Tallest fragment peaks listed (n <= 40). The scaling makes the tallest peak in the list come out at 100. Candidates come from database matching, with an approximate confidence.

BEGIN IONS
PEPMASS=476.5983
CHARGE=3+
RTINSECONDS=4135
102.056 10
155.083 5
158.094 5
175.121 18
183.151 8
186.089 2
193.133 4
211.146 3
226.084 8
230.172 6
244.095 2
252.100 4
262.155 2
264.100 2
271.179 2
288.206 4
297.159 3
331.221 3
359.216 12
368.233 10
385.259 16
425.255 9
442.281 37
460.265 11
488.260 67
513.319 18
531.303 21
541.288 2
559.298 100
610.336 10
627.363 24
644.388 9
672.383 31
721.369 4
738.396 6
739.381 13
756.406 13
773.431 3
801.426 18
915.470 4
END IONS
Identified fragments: y1 at 175.121 | y2 at 288.206 | y3 at 385.259 | y3++ at 193.133 | y4 at 442.281 | y5 at 513.319 | y6 at 627.363 | y7 at 756.406 | b1 at 359.216 | b2 at 488.260 | b3 at 559.298 | b4 at 672.383 | b5 at 801.426 | b6 at 915.470 | y1-NH3 at 158.094 | y2-NH3 at 271.179 | y3-NH3 at 368.233 | y4-NH3 at 425.255 | y6-NH3 at 610.336 | y7-H2O at 738.396 | y7-NH3 at 739.381 | b3-H2O at 541.288 | a1 at 331.221 | a2 at 460.265 | a3 at 531.303 | a4 at 644.388 | a5 at 773.431 | internal-GP at 155.083 | internal-PI-CO at 183.151 | internal-NA at 186.089 | internal-PI at 211.146 | internal-EN-H2O at 226.084 | internal-EN at 244.095 | imm(E) at 102.056 | whole tag at 230.172
Possible sequences: {"(tmt)-EEAIENAGPIR": "very strong, 99%"}
Molecular formula: C58[13C]4H103N16[15N]O21; Theoretical neutral mass: 1426.7619 Da; Mass error: +7.8 ppm; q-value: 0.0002; Observed mass: 1426.773 Da; Order not fixed by the main ion series: none

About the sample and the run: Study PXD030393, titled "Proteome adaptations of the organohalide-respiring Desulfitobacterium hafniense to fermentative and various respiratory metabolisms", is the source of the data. The sample analysed here came from Desulfitobacterium hafniense DCB-2. Sample conditions: strain: DCB-2; material: cells; extract: OFF-Gel peptide fraction; fraction: 01. The digestion used trypsin. The measurements used Orbitrap Fusion Lumos as the mass spectrometer and HCD for fragmentation.